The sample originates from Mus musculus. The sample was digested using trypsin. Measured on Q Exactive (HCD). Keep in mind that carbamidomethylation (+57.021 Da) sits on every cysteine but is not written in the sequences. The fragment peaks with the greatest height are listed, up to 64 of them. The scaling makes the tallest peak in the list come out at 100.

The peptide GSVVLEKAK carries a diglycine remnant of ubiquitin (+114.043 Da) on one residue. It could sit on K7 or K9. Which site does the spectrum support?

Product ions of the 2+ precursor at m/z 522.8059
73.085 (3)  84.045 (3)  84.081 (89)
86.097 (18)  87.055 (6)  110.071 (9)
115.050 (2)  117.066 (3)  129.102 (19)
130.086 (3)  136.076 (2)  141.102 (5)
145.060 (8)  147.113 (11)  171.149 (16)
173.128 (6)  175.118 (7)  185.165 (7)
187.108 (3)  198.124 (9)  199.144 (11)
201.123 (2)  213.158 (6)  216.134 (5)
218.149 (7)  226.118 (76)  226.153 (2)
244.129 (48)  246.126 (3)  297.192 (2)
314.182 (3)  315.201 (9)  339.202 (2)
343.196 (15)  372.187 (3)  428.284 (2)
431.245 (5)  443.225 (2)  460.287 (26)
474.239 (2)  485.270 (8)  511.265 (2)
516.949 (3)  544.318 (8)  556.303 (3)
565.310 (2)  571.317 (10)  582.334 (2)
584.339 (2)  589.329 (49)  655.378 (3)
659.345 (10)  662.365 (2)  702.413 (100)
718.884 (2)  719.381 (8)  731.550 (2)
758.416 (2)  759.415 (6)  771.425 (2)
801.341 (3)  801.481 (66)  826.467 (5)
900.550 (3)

With the modification at K7, the peptide reads GSVVLEK(gg)AK. Evidence: y1 at 147.113 and y2 at 218.149. Fits K7. Does not fit K9.

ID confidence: very strong, 99%
Identified fragments:
mz,ion
84.045,immonium E-H2O
84.081,immonium K-NH3
86.097,immonium L/I
117.066,a2
129.102,y1-H2O
130.086,y1-NH3
145.060,b2
147.113,y1
171.149,internal VV-CO
185.165,internal VL-CO
187.108,internal SV
199.144,internal VV
201.123,y2-NH3
213.158,internal VL
216.134,a3
218.149,y2
226.118,b3-H2O
244.129,b3
314.182,internal K(gg)A
315.201,a4
343.196,b4
372.187,internal EK(gg)
443.225,internal EK(gg)A
460.287,y3
485.270,internal LEK(gg)
571.317,y4-H2O
584.339,internal VLEK(gg)
589.329,y4
702.413,y5
801.481,y6
900.550,y7